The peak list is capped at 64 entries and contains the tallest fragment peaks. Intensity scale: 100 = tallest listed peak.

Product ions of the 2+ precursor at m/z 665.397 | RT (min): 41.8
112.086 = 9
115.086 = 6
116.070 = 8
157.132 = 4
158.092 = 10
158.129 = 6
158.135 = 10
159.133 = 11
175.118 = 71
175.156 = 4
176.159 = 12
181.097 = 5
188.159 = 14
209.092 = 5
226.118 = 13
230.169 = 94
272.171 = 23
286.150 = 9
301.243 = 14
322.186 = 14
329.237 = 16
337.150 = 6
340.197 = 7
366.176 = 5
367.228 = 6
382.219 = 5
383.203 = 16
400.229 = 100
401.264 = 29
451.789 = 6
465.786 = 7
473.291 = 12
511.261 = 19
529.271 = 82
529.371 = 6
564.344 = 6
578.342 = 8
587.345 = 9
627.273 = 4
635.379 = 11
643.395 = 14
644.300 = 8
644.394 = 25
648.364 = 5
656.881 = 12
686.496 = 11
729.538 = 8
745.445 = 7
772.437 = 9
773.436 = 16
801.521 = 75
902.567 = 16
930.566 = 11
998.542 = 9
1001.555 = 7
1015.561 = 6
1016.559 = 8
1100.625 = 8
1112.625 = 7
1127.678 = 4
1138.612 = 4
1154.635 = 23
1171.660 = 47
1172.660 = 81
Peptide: [TMT6plex]-VK[TMT6plex]DEPQR
Reliability: almost certain
Chemical formula: C52[13C]8H102N14[15N]2O17
Theoretical neutral mass: 1328.7818 Da
Intensity explained: 56%
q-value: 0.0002
Neutral mass: 1328.779 Da
Residues whose order the peaks leave open: P5-Q6
Peak identities: 112.09: R-NH3 immonium | 158.09: y1-NH3 | 175.12: y1 | 226.12: int. PQ | 230.17: tag ion | 286.15: y2-NH3 | 301.24: a1 | 329.24: b1 | 382.22: y3-H2O | 383.20: y3-NH3 | 400.23: y3 | 465.79: b4²⁺ | 473.29: int. K[TMT6plex]D | 511.26: y4-H2O | 529.27: y4 | 578.34: b6²⁺ | 627.27: y5-NH3 | 644.30: y5 | 656.88: precursor-NH3²⁺ | 686.50: b2 | 801.52: b3 | 902.57: a4 | 930.57: b4 | 1001.56: y6

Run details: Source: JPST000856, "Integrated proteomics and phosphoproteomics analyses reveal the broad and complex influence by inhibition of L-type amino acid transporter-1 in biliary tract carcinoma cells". Organism: Homo sapiens. The sample: strain: KKU-213; material: biliary tract cancer cells; extract: whole proteome. The enzyme used for digestion was trypsin. For these measurements the instrument was Q Exactive.